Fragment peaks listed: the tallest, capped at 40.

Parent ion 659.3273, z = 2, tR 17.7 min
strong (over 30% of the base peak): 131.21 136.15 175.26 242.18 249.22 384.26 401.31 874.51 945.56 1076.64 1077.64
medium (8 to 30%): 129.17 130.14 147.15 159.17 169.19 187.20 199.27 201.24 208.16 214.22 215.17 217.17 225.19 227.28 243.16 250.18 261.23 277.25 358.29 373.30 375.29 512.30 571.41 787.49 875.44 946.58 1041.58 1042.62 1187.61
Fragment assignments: 175.26 [y1 +R]; 401.31 [y3 +PE]; 571.41 [y5 +GL]; 787.49 [y7 +ES]; 874.51 [y8 +S]; 945.56 [y9 +A]; 1076.64 [y10 +M]; 242.18 [b2 +IQ]; 373.30 [b3 +M]; 384.26 [y3-17]; 1187.61 [y11-17]; 225.19 [b2-17]; 214.22 [a2]; 875.44 [y8 M+1]; 946.58 [y9 M+1]; 1077.64 [y10 M+1]
Ranking:
1) IQMASESGLPER, probability 99%
Modified residues: none
Chemical formula: C54H92N16O20S
Calculated mass: 1316.6395 Da
Precursor error: +0.5 ppm
Explained intensity: 56%
Cleavages seen: 7 of 11
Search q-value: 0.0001
From protein: Far upstream element-binding protein 3 (552294, A0A7M7IG41)
Taxon: Apis mellifera
Observed mass: 1316.640 Da
Order taken from the database: I1-Q2, E6-S7, G8-L9, P10-E11

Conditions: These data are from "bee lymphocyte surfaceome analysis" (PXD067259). Species sampled: Apis mellifera. Recorded for this sample: material: hemocytes; extract: cell-surface tryptic shaving peptides. Protease for the digest: trypsin. Fragmentation was carried out by HCD, with Orbitrap Exploris 240 as the instrument. Fragment m/z values are accurate only to about 0.5.